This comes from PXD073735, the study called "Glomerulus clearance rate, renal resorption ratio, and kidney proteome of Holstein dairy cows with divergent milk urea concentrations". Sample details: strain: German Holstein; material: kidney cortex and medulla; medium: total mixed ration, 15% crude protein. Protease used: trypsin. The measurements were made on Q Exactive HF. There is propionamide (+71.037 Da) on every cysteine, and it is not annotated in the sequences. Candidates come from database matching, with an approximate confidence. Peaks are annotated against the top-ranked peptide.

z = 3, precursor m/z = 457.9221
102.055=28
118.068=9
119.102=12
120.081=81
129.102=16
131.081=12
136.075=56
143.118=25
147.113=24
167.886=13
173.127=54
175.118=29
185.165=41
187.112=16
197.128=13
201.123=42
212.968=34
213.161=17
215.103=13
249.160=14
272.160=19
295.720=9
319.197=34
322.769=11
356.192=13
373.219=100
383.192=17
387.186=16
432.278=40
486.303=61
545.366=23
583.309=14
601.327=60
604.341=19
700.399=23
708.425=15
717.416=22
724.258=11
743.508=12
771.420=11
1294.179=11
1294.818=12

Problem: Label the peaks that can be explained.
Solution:
175.12,y1
373.22,y3
187.11,y3++
486.30,y4
700.40,y6
201.12,b2
272.16,b3
387.19,b4
771.42,b8
356.19,y3-NH3
583.31,b6-H2O
173.13,a2
215.10,int VD

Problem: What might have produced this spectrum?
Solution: SLADLTAVDIPTR
Confidence: confident